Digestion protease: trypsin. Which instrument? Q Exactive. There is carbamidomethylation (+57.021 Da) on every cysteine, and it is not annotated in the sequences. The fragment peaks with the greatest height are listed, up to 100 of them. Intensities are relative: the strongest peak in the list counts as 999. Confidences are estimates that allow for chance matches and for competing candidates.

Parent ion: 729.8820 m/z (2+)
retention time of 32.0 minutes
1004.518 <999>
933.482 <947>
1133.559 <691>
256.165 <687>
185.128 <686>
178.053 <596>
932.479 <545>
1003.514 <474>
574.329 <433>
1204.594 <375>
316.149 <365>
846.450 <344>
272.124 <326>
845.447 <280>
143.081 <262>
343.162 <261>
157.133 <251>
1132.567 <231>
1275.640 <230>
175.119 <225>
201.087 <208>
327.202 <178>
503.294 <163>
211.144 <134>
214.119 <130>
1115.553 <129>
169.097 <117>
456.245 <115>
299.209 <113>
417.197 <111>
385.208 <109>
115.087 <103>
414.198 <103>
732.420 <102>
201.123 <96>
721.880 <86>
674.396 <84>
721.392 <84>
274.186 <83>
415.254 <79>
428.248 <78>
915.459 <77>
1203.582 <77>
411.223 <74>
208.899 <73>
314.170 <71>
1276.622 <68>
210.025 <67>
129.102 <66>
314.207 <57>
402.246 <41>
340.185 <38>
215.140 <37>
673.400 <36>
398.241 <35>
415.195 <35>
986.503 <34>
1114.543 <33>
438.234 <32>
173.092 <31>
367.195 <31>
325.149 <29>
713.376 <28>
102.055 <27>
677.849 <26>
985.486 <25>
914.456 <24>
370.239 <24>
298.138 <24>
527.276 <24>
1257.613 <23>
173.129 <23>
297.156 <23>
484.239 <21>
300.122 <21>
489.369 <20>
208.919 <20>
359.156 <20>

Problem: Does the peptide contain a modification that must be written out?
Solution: Nope.

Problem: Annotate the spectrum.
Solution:
y1+: 175.119
y2+: 274.186
y3+: 402.246
y4+: 503.294
y5+: 574.329
y6+: 673.400
y8+: 845.447
y9+: 932.479
y10+: 1003.514
y11+: 1132.567
y12+: 1203.582
b2+: 185.128
b3+: 256.165
b4+: 327.202
b5+: 456.245
b6+: 527.276
y9-NH3+: 915.459
y11-H2O+: 1114.543
y13-NH3+: 1257.613
b5-H2O+: 438.234
a2+: 157.133
a4+: 299.209
a5+: 428.248
int AAA: 214.119
int AAE: 272.124
int AAAE: 343.162
int AEAS: 359.156
imm(E): 102.055

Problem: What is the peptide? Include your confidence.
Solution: LAAAEASDGVATQVR, 99%

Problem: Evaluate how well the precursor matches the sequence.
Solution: The expected m/z is 729.8810, making the error +1.4 ppm.

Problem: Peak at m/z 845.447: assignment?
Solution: The ion y8+ gives the peak at m/z 845.447; it corresponds to the last 8 residues (DGVATQVR), charge 1+.